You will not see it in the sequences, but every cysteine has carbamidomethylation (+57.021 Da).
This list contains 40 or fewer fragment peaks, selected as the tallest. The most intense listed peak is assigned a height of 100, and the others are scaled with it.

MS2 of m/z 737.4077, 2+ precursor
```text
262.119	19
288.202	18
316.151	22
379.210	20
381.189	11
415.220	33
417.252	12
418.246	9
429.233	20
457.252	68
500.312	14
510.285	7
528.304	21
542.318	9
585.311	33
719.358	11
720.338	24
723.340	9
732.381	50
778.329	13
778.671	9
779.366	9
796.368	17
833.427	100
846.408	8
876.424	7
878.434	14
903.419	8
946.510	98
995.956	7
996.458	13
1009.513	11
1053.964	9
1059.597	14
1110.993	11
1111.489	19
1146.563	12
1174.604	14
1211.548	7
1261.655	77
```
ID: LVSDILTFQPQGR
Conf.: near certain
Formula: C66H108N18O20
Theoretical neutral mass: 1472.7987 Da
Precursor mass error: +1.4 ppm
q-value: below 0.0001
From protein: VWFA domain-containing protein (MXAN_5665, Q1D0M0)
Taxon: Myxococcus xanthus
Precursor neutral mass: 1472.801 Da
Stretches of unproven order: L1-V2, S3-D4, P10-R13
Peaks accounted for: [(316.15, "int(SDI)"), (415.22, "b4"), (429.23, "int(SDIL)"), (457.25, "y4"), (500.31, "a5"), (528.30, "b5"), (585.31, "y5"), (732.38, "y6"), (833.43, "y7"), (946.51, "y8"), (1059.60, "y9"), (1261.66, "y11")]

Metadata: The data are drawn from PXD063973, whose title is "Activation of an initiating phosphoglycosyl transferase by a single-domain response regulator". The sample was prepared from Myxococcus xanthus DK 1622. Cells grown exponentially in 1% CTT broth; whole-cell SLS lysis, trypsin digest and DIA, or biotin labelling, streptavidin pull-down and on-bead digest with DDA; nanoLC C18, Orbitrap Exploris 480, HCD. Sample details: strain: DK1622 background; material: cells. Digestion of the proteins employed trypsin. Instrument: Orbitrap Exploris 480 (fragmentation by HCD).